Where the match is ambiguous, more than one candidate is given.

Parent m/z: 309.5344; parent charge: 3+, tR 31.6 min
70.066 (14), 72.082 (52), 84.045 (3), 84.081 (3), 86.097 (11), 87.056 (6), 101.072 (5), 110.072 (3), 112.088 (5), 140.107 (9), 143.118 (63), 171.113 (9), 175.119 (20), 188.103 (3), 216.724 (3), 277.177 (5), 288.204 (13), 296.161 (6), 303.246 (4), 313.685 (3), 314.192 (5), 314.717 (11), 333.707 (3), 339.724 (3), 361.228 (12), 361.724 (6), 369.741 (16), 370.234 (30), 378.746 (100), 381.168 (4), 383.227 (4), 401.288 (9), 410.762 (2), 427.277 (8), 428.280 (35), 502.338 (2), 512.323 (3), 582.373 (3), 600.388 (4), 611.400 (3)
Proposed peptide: AVQK[+56.0262]LRR - 0.90
Mass error: -0.8 ppm
Explained intensity: 72%
Source protein: Endoplasmic reticulum chaperone BiP (HSPA5, P11021)
Location: 284-290
Measured neutral mass: 925.581 Da
Residues the ladder does not order: K4-R6
Annotated peaks: y1 175.119, y4(2+) 314.717, y5(2+) 378.746, y6(2+) 428.280, b2 171.113, y2-NH3 314.192, y3-NH3 427.277, y4-NH3 611.400, y5-NH3(2+) 370.234, a2 143.118, internal-QK[+56.0262]LR 582.373, V immonium 72.082, Q-NH3 immonium 84.045, L/I immonium 86.097, Q immonium 101.072, R-NH3 immonium 112.088

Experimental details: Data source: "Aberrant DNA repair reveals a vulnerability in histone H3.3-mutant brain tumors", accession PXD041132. Sample species: Homo sapiens. Total extracts run on SDS-PAGE; histone and SNAP-H3.3 bands excised, propionylated, trypsin digested, C8 StageTip cleaned; C18 nanoLC 50-min gradient, Q Exactive HF DDA top10. Experimental condition: strain: U2OS; material: cells (histone gel bands from total extract). Digest: trypsin. Measured on Q Exactive HF (HCD).